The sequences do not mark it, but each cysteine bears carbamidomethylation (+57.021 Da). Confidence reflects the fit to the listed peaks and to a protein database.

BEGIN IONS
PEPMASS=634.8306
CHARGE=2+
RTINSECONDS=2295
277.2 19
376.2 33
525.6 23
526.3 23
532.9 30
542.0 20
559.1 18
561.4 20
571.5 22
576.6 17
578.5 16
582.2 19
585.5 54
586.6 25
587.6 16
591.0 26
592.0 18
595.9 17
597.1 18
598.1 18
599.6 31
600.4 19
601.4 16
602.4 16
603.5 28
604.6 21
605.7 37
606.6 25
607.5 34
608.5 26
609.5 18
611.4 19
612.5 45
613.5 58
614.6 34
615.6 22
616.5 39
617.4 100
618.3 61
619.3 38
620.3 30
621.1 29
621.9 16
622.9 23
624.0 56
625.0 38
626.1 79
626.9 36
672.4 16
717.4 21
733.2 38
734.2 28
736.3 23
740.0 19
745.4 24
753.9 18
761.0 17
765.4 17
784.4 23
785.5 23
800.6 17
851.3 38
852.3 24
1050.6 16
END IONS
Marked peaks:
precursor-H2O^2	626.1
y7	851.3
y10^2	599.6
y7+i	852.3
y6	736.3
y9	1050.6
Interpretation: AFAKDFLAEEK, 90%
Modified residues: none
Theoretical neutral mass: 1267.6449 Da
Error: +1.4 ppm
Backbone bonds with an ion: 4 of 10
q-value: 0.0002
Source protein: Retinol dehydrogenase 11 (Rdh11, Q9QYF1)
Species: Mus musculus

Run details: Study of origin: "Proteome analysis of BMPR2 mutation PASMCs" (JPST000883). Species: Mus musculus. Recorded for this sample: material: pulmonary artery smooth muscle cells; genotype: BMPR2 mutant, PERK conditional knockout; treatment: hypoxia. Enzyme: trypsin. Data were collected on Orbitrap Fusion ETD. Low-resolution MS/MS; allow 0.5 m/z on fragment masses.